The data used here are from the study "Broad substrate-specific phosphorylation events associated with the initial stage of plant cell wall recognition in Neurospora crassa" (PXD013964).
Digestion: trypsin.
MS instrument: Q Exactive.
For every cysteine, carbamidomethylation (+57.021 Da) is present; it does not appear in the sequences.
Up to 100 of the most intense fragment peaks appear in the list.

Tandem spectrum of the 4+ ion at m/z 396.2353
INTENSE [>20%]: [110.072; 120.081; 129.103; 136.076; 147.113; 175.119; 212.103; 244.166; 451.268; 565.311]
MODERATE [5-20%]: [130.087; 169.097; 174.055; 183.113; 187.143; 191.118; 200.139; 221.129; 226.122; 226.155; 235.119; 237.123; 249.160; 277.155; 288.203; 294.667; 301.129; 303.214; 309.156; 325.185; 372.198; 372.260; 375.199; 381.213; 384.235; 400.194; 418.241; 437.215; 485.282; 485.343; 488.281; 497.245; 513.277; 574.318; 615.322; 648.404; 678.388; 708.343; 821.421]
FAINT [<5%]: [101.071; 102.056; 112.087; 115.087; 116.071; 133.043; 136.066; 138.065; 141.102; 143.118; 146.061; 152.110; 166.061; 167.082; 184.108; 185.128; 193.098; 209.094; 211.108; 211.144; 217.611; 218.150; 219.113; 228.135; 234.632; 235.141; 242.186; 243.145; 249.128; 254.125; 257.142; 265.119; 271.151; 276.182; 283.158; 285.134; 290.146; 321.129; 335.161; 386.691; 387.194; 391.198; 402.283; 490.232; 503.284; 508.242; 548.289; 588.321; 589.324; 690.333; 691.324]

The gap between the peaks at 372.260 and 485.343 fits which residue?
With a residue mass of 113.084, leucine or isoleucine (L/I) matches the gap of 113.083.

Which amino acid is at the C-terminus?
It is lysine (K).

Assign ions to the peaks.
y1 +K (147.113), y2 +P (244.166), y3 +K (372.260), y4 +L (485.343), y5 +Y (648.404), b2 +LN (228.135), b3 +R (384.235), b4 +E (513.277), b4^2+ (257.142), b7 +PPN (821.421), y1-H2O (129.103), y1-NH3 (130.087), y2-H2O (226.155), b2-NH3 (211.108), b3-NH3^2+ (184.108), a2 (200.139), a4 (485.282), internal PPN (309.156), internal PNI (325.185), internal NIY (391.198), internal NRE (400.194), internal NREP (497.245), immonium E (102.056), immonium R-NH3 (112.087), immonium Y (136.076)

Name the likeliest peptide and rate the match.
LNREPPNIYLKPK
Confidence: 0.99

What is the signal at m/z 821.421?
The identity of the m/z 821.421 peak is b7: the first 7 residues (LNREPPN), charge 1+.

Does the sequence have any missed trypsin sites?
n = 1; after R3.